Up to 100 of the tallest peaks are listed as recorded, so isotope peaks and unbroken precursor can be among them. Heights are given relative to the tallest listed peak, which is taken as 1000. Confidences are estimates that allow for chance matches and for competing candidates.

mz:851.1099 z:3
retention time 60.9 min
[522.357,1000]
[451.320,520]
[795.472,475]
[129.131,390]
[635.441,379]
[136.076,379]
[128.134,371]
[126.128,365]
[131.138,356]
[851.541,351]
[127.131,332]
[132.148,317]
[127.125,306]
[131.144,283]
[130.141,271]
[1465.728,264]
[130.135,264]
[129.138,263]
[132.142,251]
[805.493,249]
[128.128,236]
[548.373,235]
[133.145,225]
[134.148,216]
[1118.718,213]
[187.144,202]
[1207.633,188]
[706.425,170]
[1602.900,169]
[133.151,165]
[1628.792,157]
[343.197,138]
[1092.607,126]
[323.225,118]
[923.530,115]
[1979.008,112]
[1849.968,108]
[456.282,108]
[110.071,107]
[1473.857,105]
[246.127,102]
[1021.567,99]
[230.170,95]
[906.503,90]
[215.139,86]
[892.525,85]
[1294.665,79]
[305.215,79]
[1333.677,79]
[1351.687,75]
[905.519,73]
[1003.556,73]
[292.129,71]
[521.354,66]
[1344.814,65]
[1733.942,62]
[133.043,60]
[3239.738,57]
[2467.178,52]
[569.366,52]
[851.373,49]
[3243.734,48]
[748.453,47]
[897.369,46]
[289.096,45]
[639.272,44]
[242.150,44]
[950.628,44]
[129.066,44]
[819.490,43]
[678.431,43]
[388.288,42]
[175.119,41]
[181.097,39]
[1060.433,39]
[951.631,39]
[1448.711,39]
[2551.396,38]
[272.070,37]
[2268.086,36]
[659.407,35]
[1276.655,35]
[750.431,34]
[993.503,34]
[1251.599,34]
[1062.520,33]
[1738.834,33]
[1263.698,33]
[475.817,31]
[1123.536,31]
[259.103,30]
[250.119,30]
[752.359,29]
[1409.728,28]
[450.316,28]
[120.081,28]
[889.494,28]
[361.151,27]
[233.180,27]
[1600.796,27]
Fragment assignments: 451.32 (y1); 522.36 (y2); 635.44 (y3); 795.47 (y4); 923.53 (y5); 215.14 (b2); 343.20 (b3); 456.28 (b4); 569.37 (b5); 706.43 (b6); 805.49 (b7); 892.53 (b8); 1021.57 (b9); 1092.61 (b10); 1207.63 (b11); 1294.67 (b12); 1351.69 (b13); 1465.73 (b14); 1628.79 (b15); 906.50 (y5-NH3); 1003.56 (b9-H2O); 1276.66 (b12-H2O); 1333.68 (b13-H2O); 1448.71 (b14-NH3); 1738.83 (b16-H2O); 187.14 (a2); 678.43 (a6); 1600.80 (a15); 242.15 (internal-LQ); 259.10 (internal-SGN); 289.10 (internal-QC(+57.02)); 292.13 (internal-YQ); 110.07 (imm H); 133.04 (imm C(cam)); 136.08 (imm Y); 305.22 (intact tag); 126.13 (tag reporter); 127.13 (tag reporter); 127.13 (tag reporter); 128.13 (tag reporter); 128.13 (tag reporter); 129.13 (tag reporter); 129.14 (tag reporter); 130.14 (tag reporter); 130.14 (tag reporter); 131.14 (tag reporter); 131.14 (tag reporter); 132.14 (tag reporter); 132.15 (tag reporter); 133.15 (tag reporter); 133.15 (tag reporter); 134.15 (tag reporter)
Shortlist:
- TLQIIHVSEADSGNYQC(+57.02)IAK(+304.21)	99%
Modified residues: carbamidomethylation on C17 and a TMTpro tag on K20 | Elemental formula: C104[13C]7H180N28[15N]2O36S | Precursor error: +0.2 ppm | Explained intensity: 77% | Backbone bonds with an ion: 18 of 19 | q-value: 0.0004 | Observed mass: 2550.308 Da

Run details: The biological source of the sample is Rattus norvegicus. The sample: material: hippocampus; time: young adult (8 weeks old at start); tmt mix: ethanol gavage and water gavage rats; fraction: 19. Proteolysis was carried out with trypsin. Instrument: Q Exactive HF.